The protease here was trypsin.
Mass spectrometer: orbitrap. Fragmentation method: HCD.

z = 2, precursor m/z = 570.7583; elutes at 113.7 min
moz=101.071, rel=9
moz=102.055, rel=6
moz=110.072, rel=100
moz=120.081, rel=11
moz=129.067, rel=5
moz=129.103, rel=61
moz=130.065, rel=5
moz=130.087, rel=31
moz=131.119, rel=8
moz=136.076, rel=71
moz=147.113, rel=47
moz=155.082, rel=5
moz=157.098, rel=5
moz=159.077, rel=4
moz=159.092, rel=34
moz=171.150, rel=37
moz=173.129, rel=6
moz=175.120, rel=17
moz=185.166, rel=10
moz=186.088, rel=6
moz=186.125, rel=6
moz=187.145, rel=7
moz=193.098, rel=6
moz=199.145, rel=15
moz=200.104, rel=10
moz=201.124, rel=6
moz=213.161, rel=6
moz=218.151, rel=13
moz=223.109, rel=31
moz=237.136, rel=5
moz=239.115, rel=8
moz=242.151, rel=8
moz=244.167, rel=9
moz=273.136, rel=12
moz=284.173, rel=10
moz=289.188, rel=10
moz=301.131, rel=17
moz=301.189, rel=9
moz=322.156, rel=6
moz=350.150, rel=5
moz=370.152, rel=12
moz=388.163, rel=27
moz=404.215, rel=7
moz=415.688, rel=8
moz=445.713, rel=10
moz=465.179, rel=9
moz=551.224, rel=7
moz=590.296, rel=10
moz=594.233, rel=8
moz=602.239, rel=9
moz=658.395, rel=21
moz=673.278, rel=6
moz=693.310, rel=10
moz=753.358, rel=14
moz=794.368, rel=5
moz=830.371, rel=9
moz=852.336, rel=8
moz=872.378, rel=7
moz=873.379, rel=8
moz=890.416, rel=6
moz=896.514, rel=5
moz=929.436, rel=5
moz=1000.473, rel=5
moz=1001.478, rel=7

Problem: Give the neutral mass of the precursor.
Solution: Multiplying (m/z − 1.00728) by 2 gives a neutral mass of 1139.502 Da.

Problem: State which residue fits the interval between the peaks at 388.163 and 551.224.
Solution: gap=163.061; residue=tyrosine (Y); residue mass=163.063

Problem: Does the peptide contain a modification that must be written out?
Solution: No modification to report.

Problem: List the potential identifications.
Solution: SYHYWDAAK (confidence 99%)

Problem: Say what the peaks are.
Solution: 110.072 imm H, 129.103 y1-H2O, 130.087 y1-NH3, 136.076 imm Y, 147.113 y1, 159.092 imm W, 201.124 y2-NH3, 218.151 y2, 223.109 a2, 273.136 internal YH-CO, 289.188 y3, 301.131 internal YH, 322.156 internal YW-CO, 350.150 internal YW, 370.152 b3-H2O, 388.163 b3, 404.215 y4, 445.713 y7++, 465.179 internal YWD, 551.224 b4, 590.296 y5, 602.239 internal HYWD, 753.358 y6, 852.336 b6, 890.416 y7

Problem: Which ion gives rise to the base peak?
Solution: Assignment for m/z 110.072: imm H, i.e. the immonium ion of histidine.

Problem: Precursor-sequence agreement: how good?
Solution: Taking 570.7591 as the calculated m/z, the error equals -1.4 ppm.